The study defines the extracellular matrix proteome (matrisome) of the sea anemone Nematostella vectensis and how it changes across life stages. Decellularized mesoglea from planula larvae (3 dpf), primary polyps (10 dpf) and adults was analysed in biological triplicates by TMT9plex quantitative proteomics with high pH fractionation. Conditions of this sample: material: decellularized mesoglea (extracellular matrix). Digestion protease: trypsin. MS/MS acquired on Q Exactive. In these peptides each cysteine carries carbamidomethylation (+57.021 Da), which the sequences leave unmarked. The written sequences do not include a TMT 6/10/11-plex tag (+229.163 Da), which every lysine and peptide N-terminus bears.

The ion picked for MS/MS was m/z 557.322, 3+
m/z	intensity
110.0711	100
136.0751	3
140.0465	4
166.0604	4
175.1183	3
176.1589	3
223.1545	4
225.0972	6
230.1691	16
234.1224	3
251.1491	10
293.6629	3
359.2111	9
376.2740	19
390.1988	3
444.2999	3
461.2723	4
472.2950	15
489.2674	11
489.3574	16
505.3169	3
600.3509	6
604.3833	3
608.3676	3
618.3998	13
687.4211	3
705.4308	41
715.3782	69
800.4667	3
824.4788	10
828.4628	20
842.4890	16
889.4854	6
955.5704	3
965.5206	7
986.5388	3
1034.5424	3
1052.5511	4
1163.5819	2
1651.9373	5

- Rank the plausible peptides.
  ELQDLHSELK
Estimated probability: 0.99
Could also be: none close

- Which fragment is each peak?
  110.0711 (imm. H); 223.1545 (LH-CO internal); 225.0972 (HS internal); 230.1691 (whole tag); 251.1491 (LH internal); 359.2111 (b1+); 376.2740 (y1+); 444.2999 (a2+); 472.2950 (b2+); 489.3574 (y2+); 600.3509 (b3+); 618.3998 (y3+); 687.4211 (y4-H2O+); 705.4308 (y4+); 715.3782 (b4+); 800.4667 (a5+); 824.4788 (y5-H2O+); 828.4628 (b5+); 842.4890 (y5+); 955.5704 (y6+); 965.5206 (b6+); 1034.5424 (b7-H2O+); 1052.5511 (b7+); 1163.5819 (b8-H2O+)

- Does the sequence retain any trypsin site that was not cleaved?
  None were missed.